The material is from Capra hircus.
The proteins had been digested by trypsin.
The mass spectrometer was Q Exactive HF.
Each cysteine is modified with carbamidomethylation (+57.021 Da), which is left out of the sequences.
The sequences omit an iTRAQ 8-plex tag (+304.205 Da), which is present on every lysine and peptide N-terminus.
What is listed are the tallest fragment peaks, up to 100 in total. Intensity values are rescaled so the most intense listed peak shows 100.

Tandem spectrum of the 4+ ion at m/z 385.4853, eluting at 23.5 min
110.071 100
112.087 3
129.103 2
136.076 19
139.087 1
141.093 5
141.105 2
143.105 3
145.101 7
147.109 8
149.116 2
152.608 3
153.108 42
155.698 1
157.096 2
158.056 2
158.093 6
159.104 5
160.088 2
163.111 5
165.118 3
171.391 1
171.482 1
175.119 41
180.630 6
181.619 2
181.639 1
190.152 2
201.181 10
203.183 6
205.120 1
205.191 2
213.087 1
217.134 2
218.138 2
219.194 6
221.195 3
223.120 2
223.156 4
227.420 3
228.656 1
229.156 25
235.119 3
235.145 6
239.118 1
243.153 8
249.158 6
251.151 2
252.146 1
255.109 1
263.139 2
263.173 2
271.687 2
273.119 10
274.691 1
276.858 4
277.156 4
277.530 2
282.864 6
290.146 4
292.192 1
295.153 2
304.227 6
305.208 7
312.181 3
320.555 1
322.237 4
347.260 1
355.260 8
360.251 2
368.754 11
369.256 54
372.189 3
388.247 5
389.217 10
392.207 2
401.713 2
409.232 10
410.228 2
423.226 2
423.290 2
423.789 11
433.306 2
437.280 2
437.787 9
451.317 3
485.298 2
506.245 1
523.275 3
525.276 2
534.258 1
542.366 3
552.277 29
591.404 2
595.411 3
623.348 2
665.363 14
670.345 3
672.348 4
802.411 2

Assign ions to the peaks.
- y1, 175.12
- y2, 290.15
- y3, 389.22
- y4, 552.28
- y5, 665.36
- y6, 802.41
- y6++, 401.71
- b1++, 369.26
- b2++, 437.79
- b2+++, 292.19
- y1-NH3, 158.09
- y2-NH3, 273.12
- y3-NH3, 372.19
- y4-H2O, 534.26
- int HL-CO, 223.16
- int YV-CO, 235.15
- int LY-CO, 249.16
- int HL, 251.15
- int YV, 263.14
- int LY, 277.16
- immonium H, 110.07
- immonium R-NH3, 112.09
- immonium Y, 136.08

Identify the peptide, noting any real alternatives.
KHLYVDR
Confidence in the match: secure, 99%

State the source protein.
Succinate--CoA ligase [ADP/GDP-forming] subunit alpha, mitochondrial (SUCLG1, A0A452FEZ4), residues 97 to 103.

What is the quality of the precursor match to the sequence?
The computed m/z is 385.4870; the error is therefore -4.5 ppm.